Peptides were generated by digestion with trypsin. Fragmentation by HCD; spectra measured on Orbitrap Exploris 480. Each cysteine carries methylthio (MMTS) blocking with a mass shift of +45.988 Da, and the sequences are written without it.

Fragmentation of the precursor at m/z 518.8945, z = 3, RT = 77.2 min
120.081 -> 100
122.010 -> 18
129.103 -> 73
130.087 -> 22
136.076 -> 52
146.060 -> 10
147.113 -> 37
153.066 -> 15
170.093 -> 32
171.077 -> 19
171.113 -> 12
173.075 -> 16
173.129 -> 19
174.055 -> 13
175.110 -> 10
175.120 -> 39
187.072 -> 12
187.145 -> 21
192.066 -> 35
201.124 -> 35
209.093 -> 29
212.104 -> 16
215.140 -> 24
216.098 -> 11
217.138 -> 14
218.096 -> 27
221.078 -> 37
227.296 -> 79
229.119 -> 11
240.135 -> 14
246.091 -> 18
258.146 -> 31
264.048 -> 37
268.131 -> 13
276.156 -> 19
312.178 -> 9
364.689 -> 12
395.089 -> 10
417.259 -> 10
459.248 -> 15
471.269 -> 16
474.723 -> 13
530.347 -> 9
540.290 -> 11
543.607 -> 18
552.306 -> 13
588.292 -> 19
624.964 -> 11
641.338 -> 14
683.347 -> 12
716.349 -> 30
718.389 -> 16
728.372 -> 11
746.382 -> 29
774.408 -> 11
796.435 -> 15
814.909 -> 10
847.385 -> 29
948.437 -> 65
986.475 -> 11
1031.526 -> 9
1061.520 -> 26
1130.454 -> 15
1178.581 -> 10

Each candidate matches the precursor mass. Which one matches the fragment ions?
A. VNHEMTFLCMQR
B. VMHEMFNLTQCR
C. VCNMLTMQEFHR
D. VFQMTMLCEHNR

Select C (VCNMLTMQEFHR). Per candidate, the matched b and y ions number 1 for A, 1 for B, 9 for C and 1 for D.

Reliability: 99%
Peak labels: 120.081 Imm-F, 948.437 y7, 175.120 y1, 221.078 a2, 716.349 y5, 847.385 y6, 1061.520 y8, 588.292 y4, 459.248 y3, 474.723 y7++, 395.089 int(CNM), 312.178 y2